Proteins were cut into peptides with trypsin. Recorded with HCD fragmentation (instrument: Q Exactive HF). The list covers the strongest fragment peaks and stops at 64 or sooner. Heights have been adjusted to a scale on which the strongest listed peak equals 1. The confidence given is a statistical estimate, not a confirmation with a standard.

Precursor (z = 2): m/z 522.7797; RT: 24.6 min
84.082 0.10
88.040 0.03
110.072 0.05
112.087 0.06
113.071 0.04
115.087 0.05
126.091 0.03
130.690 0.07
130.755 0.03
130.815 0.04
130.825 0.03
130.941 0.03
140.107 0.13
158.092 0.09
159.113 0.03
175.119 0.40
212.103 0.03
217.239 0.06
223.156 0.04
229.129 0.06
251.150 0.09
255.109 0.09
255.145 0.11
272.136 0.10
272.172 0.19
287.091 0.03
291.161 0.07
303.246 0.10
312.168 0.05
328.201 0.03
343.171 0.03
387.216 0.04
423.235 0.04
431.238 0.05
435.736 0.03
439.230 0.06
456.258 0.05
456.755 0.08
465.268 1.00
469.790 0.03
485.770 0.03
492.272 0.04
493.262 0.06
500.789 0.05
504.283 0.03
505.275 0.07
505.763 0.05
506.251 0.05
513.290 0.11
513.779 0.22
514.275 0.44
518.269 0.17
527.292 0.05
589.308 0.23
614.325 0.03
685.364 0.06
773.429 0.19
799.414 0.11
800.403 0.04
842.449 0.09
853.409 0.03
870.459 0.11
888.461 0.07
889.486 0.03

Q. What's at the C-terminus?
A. R, that is, arginine.

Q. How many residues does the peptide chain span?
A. 9 amino acid residues.

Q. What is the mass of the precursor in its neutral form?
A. 1043.545 Da. Working: subtract the proton mass 1.00728 from the m/z, then multiply by 2.

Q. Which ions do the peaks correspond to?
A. 175.119 = y1 +R, 431.238 = y4 +ANA, 518.269 = y5 +S, 589.308 = y6 +A, 773.429 = y7 +K(+56.03), 387.216 = y7++, 465.268 = y8++ +R, 272.136 = b2 +DR, 456.258 = b3 +K(+56.03), 527.292 = b4 +A, 614.325 = b5 +S, 685.364 = b6 +A, 799.414 = b7 +N, 158.092 = y1-NH3, 229.129 = y2-NH3, 343.171 = y3-NH3, 456.755 = y8-NH3++, 255.109 = b2-NH3, 439.230 = b3-NH3, 255.145 = b4-H2O++, 853.409 = b8-NH3, 88.040 = a1, 513.779 = precursor-H2O++, 514.275 = precursor-NH3++, 112.087 = imm. R-NH3

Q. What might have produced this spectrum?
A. DRK(+56.03)ASANAR [90%]

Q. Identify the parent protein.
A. SWI/SNF complex subunit SMARCC1 (SMARCC1, Q92922), residues 315 to 323.

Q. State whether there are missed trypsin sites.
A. 1, namely after R2.